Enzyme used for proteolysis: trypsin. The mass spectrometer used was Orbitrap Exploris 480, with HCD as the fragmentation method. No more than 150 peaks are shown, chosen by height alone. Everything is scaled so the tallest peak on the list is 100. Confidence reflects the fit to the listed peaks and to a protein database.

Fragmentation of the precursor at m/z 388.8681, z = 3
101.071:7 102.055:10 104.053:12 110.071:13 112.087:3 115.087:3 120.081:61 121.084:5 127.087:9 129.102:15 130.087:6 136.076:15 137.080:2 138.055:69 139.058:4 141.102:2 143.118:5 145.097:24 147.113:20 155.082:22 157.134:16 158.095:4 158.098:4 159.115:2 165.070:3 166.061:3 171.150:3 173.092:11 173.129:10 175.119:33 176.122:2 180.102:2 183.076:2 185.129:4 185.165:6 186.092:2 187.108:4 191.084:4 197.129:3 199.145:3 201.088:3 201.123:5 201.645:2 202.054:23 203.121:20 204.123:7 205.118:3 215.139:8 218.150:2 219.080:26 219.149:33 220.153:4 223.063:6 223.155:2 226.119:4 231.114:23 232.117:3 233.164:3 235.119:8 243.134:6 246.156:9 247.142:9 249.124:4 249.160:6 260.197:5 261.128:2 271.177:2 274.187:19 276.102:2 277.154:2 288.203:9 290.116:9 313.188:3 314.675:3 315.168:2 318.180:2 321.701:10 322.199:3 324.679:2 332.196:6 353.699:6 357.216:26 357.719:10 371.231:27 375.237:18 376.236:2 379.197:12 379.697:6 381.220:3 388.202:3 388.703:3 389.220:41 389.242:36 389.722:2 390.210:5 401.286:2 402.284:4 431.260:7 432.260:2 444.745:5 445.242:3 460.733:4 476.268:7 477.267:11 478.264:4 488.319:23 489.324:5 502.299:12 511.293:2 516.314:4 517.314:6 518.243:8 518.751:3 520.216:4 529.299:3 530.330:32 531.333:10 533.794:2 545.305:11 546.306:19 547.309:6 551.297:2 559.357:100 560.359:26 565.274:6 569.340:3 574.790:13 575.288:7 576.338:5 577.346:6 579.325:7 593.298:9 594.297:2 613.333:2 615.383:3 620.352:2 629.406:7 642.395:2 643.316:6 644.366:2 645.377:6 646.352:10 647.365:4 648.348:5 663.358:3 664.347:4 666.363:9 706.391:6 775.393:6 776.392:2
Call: EFLEEDVRK
Est. probability: 90%
Modified residues: none
Precursor mass error: +0.2 ppm
Matched intensity: 13%
Bonds covered: 6 of 8
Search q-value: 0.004
Neutral mass: 1163.582 Da
Marked peaks:
ion	m/z
y1 +K	147.113
y3 +VR	402.284
y3++	201.645
y4 +D	517.314
y5 +E	646.352
y6 +E	775.393
y7++ +L	444.745
y1-H2O	129.102
y1-NH3	130.087
y5-H2O++	314.675
y5-NH3++	315.168
y6-H2O++	379.197
a1	102.055
a2	249.124
immonium R-NH3	112.087
immonium F	120.081
immonium F isotope	121.084
y6-H2O++ isotope	379.697
y7++ isotope	445.242
y6 isotope	776.392